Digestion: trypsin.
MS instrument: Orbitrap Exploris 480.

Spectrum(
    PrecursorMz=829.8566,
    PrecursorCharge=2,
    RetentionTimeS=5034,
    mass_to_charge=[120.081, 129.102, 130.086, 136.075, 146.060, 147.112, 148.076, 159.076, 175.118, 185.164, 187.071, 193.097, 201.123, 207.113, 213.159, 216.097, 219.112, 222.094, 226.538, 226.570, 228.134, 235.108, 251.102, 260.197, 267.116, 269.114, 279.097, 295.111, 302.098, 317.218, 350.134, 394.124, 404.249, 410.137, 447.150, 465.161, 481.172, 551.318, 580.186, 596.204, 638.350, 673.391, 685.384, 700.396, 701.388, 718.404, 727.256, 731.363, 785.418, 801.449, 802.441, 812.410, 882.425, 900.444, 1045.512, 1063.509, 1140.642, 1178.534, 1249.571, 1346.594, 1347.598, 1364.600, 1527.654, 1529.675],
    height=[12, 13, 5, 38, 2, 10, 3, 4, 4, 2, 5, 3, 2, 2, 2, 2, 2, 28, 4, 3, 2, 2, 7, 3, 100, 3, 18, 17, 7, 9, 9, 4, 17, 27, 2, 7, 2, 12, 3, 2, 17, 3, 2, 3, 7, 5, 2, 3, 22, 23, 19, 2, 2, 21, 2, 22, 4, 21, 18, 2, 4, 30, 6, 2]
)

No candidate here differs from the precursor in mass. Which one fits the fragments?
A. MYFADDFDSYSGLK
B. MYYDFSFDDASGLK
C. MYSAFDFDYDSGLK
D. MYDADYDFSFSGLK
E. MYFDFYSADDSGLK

D, sequence MYDADYDFSFSGLK.

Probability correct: 99%
Annotated peaks:
| m/z | ion |
|---|---|
| 120.081 | immonium F |
| 129.102 | y1-H2O |
| 130.086 | y1-NH3 |
| 136.075 | immonium Y |
| 147.112 | y1 |
| 159.076 | internal DA-CO |
| 187.071 | internal DA |
| 207.113 | internal FS-CO |
| 235.108 | internal FS |
| 251.102 | internal YD-CO |
| 260.197 | y2 |
| 267.116 | a2 |
| 279.097 | internal YD |
| 295.111 | b2 |
| 302.098 | internal DAD |
| 317.218 | y3 |
| 350.134 | internal YDA |
| 394.124 | internal DYD |
| 404.249 | y4 |
| 410.137 | b3 |
| 465.161 | internal YDAD |
| 481.172 | b4 |
| 551.318 | y5 |
| 596.204 | b5 |
| 638.350 | y6 |
| 785.418 | y7 |
| 900.444 | y8 |
| 1063.509 | y9 |
| 1178.534 | y10 |
| 1249.571 | y11 |
| 1346.594 | y12-H2O |
| 1347.598 | y12-H2O iso1 |
| 1364.600 | y12 |
| 1527.654 | y13 |